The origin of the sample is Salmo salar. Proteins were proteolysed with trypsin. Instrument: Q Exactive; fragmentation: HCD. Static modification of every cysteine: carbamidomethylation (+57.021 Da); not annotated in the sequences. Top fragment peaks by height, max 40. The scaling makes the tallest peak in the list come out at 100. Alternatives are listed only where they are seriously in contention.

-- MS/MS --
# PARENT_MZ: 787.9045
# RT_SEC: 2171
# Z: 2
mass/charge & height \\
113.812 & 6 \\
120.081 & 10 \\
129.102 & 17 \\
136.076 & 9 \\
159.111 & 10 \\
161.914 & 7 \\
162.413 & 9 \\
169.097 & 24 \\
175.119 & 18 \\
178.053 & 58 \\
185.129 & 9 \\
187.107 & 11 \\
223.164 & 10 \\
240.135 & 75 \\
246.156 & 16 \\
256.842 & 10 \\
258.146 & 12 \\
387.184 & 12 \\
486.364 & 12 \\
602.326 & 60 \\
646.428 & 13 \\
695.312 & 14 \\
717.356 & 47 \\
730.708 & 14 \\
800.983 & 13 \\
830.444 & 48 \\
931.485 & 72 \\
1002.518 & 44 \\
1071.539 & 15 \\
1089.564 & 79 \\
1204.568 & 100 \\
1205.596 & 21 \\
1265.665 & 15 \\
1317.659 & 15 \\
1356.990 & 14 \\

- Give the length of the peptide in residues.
  Peptide length = 15 residues.

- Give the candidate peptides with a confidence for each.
  VSALDSATLDQVEAR (0.99)

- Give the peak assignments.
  {"y(11)": 1204.57, "y(10)": 1089.56, "b(3)-H2O": 240.14, "y(8)": 931.49, "y(5)": 602.33, "y(7)": 830.44, "y(6)": 717.36, "y(9)": 1002.52, "b(2)-H2O": 169.10, "y(1)": 175.12, "y(2)": 246.16, "y(10)-H2O": 1071.54, "y(12)": 1317.66, "b(3)": 258.15, "b(2)": 187.11, "a(2)": 159.11, "internal-AL": 185.13}

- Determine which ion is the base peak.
  mz=1204.568; ion=y(11); description=the last 11 residues (DSATLDQVEAR), charge 1+

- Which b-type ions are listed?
  b2 and b3.